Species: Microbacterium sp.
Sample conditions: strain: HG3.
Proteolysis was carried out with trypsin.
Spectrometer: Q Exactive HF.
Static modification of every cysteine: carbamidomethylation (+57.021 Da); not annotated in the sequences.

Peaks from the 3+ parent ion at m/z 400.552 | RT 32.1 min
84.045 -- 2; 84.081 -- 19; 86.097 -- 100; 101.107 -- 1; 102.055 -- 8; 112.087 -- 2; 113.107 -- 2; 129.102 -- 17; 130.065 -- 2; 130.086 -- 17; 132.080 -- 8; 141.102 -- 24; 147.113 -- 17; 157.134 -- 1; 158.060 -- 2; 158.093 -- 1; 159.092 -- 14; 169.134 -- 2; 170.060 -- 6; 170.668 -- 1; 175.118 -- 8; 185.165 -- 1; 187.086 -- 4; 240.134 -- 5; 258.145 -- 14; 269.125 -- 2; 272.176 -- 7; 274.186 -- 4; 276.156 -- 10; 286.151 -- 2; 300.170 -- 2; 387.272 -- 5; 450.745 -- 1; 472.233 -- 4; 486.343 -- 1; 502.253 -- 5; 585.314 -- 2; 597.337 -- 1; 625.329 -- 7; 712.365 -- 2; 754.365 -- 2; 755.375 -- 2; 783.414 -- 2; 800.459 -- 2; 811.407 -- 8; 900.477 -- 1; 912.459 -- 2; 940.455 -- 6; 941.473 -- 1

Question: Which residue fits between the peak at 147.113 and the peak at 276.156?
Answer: The interval measures 129.043 and matches glutamate (E), residue mass 129.043.

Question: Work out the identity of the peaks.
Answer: 147.11 y1 +K, 276.16 y2 +E, 502.25 y4 +PE, 900.48 y7 +ERL, 450.75 y7++, 300.17 b2 +LW, 585.31 b4 +ER, 129.10 y1-H2O, 130.09 y1-NH3, 258.15 y2-H2O, 272.18 a2, 286.15 int(ER), 472.23 int(WER), 84.05 imm E-H2O, 84.08 imm K-NH3, 86.10 imm L/I, 101.11 imm K, 102.06 imm E, 112.09 imm R-NH3, 159.09 imm W

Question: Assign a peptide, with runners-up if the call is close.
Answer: LWERLPEEK
Estimated confidence: almost certain
Further peaks fit a co-eluting peptide: IERPTDVLVR, 3+, precursor 399.90. Ions: 175.12 y1, 274.19 y2, 387.27 y3, 486.34 y4, 597.34 b5, 712.37 b6